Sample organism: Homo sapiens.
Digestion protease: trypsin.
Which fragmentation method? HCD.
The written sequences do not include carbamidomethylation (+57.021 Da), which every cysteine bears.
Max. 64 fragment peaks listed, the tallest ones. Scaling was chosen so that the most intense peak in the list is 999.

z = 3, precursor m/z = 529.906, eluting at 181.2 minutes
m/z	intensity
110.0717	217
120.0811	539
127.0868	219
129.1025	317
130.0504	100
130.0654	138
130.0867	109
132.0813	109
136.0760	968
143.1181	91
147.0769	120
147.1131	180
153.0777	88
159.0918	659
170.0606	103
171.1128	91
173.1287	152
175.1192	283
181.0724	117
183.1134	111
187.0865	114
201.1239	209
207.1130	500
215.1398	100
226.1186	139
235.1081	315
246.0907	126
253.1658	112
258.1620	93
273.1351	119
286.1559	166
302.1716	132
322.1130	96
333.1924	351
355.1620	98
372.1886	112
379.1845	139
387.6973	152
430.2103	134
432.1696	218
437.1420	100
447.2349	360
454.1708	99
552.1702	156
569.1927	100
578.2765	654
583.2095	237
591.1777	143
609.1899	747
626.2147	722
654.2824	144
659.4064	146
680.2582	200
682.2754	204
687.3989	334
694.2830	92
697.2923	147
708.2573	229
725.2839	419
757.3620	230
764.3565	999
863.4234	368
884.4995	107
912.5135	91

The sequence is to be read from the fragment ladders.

The precursor is at m/z 529.906, its charge is 3+, and its neutral mass is 1586.696 Da.

In the y series, reading runs from the C-terminus and begins at water plus a proton (19.018):
y1 147.1131: +128.0953 = K
y2 333.1924: +186.0793 = W
y3 447.2349: +114.0425 = N
y4 578.2765: +131.0416 = M
y5 764.3565: +186.0800 = W
y6 863.4234: +99.0669 = V
Difference between MH+ and the last y ion: 724.28 = an unassigned stretch

From a start of one proton (1.007), the b ions read from the N-terminal end:
b1 181.0724: +180.0651 = H with the terminal +43.01
b(n) 454.1708: +273.0984 = tentatively C(+57.02) + L/I, or S + W, order unknown
b(n) 569.1927: +115.0219 = D
b(n) 626.2147: +57.0220 = G
b(n) 725.2839: +99.0692 = V

Result: (carb)-H<gap 273.0984>DGVVWMNWK, incomplete where a mass is shown.

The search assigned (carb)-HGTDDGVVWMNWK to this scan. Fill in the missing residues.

GTD accounts for the 273.0984 gap (calc. 273.096).
Total: 1586.694 Da calculated, 1586.696 Da from the precursor.

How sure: near certain
Identified fragments: 764.3565 is y5; 626.2147 is b6; 159.0918 is imm W; 578.2765 is y4; 725.2839 is b7; 863.4234 is y6; 447.2349 is y3; 333.1924 is y2; 129.1025 is y1-18; 432.1696 is int. WMN; 110.0717 is imm H; 147.1131 is y1; 697.2923 is a7; 430.2103 is y3-17; 181.0724 is b1; 130.0867 is y1-17; 569.1927 is b5; 454.1708 is b4; 153.0777 is a1